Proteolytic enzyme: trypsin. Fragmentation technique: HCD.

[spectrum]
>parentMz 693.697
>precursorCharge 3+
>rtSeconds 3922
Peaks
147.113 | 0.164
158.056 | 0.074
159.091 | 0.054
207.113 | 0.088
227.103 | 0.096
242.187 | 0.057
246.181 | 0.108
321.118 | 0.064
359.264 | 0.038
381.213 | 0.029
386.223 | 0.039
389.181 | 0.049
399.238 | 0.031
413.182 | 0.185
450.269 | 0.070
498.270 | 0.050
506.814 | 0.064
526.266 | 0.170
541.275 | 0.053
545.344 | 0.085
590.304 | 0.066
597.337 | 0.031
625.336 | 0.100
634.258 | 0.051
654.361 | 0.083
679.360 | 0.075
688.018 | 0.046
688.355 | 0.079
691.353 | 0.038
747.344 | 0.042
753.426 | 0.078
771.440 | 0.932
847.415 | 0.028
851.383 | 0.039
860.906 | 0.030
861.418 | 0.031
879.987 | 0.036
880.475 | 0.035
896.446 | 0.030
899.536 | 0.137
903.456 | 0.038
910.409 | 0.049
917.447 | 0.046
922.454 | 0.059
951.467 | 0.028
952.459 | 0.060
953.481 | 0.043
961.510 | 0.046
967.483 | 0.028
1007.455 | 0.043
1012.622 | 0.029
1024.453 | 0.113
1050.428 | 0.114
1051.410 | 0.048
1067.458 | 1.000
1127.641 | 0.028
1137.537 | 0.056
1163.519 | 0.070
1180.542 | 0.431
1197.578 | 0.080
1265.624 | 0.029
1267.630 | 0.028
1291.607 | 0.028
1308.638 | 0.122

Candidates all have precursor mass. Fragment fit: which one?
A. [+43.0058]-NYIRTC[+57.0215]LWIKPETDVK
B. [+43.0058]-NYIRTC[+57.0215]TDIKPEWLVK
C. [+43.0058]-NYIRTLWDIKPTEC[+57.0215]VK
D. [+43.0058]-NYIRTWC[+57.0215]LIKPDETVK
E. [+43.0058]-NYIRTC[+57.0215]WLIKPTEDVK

B

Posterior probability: 99%
Peak labels: b8 at 1067.458; y6 at 771.440; b9 at 1180.542; int(PEW) at 413.182; int(PEWL) at 526.266; y1 at 147.113; y7 at 899.536; b10 at 1308.638; b8-NH3 at 1050.428; y2 at 246.181; int(PEWLV) at 625.336; int(PE) at 227.103; y4 at 545.344; precursor-NH3+++ isotope at 688.355; y6-H2O at 753.426; b1 at 158.056; b9-NH3 at 1163.519; y7++ at 450.269; b4 at 590.304; y8++ at 506.814; b2 at 321.118; int(IK) at 242.187; W immonium at 159.091; int(KPEW) at 541.275; y15++ at 961.510; b14++ at 917.447; precursor-NH3+++ at 688.018; y6++ at 386.223; b6 at 851.383; b5 at 691.353; y3 at 359.264; y14++ at 879.987; int(WLV) at 399.238; b13++ at 860.906; y8 at 1012.622; y9 at 1127.641; b10-NH3 at 1291.607